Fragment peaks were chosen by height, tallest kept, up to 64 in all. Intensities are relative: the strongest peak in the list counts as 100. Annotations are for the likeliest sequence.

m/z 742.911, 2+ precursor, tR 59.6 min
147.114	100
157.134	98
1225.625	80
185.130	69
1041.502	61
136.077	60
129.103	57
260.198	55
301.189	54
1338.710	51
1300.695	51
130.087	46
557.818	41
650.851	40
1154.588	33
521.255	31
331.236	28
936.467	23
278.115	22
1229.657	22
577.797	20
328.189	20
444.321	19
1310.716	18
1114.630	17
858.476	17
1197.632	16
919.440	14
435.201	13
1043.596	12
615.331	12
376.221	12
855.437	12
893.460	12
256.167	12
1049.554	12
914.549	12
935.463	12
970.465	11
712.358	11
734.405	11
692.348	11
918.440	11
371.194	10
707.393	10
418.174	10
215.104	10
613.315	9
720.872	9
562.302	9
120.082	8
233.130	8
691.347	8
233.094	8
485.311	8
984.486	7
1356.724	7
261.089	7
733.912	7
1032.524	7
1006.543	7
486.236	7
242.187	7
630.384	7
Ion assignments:
- y1-H2O, 129.103
- y1-NH3, 130.087
- y1, 147.114
- a2, 157.134
- b2, 185.130
- y2-H2O, 242.187
- b3, 256.167
- y2, 260.198
- y3, 331.236
- b4, 371.194
- y4, 444.321
- b10²⁺, 521.255
- y10²⁺, 557.818
- b11²⁺, 577.797
- b12²⁺, 613.315
- y11²⁺, 615.331
- y6, 630.384
- y12²⁺, 650.851
- y13²⁺, 707.393
- parent-H2O²⁺, 733.912
- parent-NH3²⁺, 734.405
- b8, 855.437
- y8, 914.549
- b10, 1041.502
- y9, 1043.596
- y10, 1114.630
- b11, 1154.588
- a12, 1197.632
- b12, 1225.625
- y11, 1229.657
- y12, 1300.695
- a13, 1310.716
- b13, 1338.710
Best candidate: AIADAEQRGELAIK
Confidence: 50%
Alternatives: AIADAEQRGELALK, 50%
The I/L forms fit the peaks equally well.
Measured neutral mass: 1483.807 Da

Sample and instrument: In terms of species, the sample is from Homo sapiens. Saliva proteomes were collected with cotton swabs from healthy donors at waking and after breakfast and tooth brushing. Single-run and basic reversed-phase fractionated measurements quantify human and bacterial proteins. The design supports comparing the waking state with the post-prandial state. Experimental condition: material: saliva; clinical group: healthy; fraction: 1. Fragmentation was carried out by HCD.